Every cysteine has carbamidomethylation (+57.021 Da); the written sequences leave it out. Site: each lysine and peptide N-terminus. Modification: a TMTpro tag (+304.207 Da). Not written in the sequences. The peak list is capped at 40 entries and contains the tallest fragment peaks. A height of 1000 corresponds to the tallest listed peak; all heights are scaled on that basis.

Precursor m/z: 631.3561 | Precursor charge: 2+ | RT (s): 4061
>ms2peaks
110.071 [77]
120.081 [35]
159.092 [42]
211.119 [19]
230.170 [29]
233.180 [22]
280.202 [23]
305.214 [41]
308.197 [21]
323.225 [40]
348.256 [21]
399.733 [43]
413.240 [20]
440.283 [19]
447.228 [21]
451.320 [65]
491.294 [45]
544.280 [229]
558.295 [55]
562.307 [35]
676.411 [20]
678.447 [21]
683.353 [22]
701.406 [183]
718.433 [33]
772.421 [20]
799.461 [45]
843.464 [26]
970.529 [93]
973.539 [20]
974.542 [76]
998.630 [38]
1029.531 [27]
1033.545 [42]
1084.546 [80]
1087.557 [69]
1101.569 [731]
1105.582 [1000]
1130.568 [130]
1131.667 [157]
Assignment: WARPPISM
Confidence: about even
Interpreted peaks: 159.092 is imm(W); 305.214 is intact tag; 399.733 is b4-NH3++; 447.228 is y4; 491.294 is b1; 544.280 is y5; 683.353 is y6-NH3; 701.406 is b3-NH3; 718.433 is b3

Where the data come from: Biological source: Rattus norvegicus. Experimental condition: material: hippocampus; time: aged (70 weeks old at start); tmt mix: ethanol gavage and water gavage rats; fraction: 15. Peptides were generated by digestion with trypsin. The data come from Q Exactive HF.